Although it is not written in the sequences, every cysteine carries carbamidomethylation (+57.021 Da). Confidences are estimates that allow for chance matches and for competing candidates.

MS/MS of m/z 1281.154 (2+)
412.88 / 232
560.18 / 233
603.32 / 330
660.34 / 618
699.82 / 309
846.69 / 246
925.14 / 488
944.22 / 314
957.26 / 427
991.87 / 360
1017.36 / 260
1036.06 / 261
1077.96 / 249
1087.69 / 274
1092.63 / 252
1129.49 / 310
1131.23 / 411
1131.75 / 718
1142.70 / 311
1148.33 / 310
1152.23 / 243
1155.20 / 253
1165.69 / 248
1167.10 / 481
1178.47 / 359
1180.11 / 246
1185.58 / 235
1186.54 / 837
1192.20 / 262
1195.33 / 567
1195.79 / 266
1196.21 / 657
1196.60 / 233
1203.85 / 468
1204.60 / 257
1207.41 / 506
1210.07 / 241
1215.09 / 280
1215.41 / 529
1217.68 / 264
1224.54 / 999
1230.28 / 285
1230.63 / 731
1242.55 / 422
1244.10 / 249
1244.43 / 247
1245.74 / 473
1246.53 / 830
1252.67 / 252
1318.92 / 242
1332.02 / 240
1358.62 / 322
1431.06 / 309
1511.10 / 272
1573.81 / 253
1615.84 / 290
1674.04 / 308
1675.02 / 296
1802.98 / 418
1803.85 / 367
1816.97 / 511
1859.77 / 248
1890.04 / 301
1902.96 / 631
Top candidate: GDEEELSKENVKNTAASVGEITLK (prob. 99%)
PTMs: none
Elemental formula: C107H181N29O43
Theoretical neutral mass: 2560.2868 Da
Bond coverage: 13 of 23
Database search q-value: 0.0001
Measured neutral mass: 2560.293 Da
Fragment annotation:
1230.63: b11
1131.75: b10
660.34: y6
1195.33: y22^2+
1203.85: y12
1802.98: b17
1803.85: b17 13C
603.32: y5
1358.62: b12
1431.06: y14
1674.04: y16
1675.02: y16 13C
1017.36: b9
1573.81: b14
1252.67: y23^2+
846.69: y8
1332.02: y13
1185.58: y12-H2O
560.18: b5

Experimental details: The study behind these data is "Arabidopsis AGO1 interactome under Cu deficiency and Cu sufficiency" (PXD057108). Taxon: Arabidopsis thaliana. Experimental condition: strain: Col-0; material: seedlings; time: 12 days growth; extract: Strep-Tactin affinity purification of TST-AGO1 complexes. Digestion enzyme: trypsin. The mass spectrometer used was Orbitrap Fusion, with CID as the fragmentation method. Fragments were measured at unit resolution, so match them within 0.5 m/z.